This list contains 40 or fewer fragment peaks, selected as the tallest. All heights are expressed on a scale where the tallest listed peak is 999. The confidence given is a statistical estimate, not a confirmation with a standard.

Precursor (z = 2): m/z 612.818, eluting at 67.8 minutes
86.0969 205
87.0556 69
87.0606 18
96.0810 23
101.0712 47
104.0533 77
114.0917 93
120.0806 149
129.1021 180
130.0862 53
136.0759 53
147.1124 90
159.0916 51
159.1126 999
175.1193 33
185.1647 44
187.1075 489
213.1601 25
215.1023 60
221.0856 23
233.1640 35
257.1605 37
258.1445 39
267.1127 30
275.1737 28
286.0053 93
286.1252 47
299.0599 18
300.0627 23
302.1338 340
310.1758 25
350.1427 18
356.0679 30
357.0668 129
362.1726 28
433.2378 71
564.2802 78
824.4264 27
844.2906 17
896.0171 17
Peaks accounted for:
  147.1124 y1 +K
  275.1737 y2 +Q
  433.2378 y4 +SA
  564.2802 y5 +M
  824.4264 y7 +FL
  187.1075 b2 +SV
  302.1338 b3 +D
  129.1021 y1-H2O
  130.0862 y1-NH3
  257.1605 y2-H2O
  258.1445 y2-NH3
  159.1126 a2
  215.1023 int. VD
  362.1726 int. DVF
  86.0969 Imm-L/I
  101.0712 Imm-Q
  104.0533 Imm-M
  120.0806 Imm-F
Likeliest peptide: SVDVFLMSAQK, probability 0.99
Backbone bonds with an ion: 7 of 10
Measured neutral mass: 1223.621 Da

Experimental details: Source organism: Priestia megaterium NBRC 15308 = ATCC 14581. Sample details: strain: NBRC 15308 (ATCC 14581). The proteins had been digested by trypsin. The mass spectrometer was Q Exactive.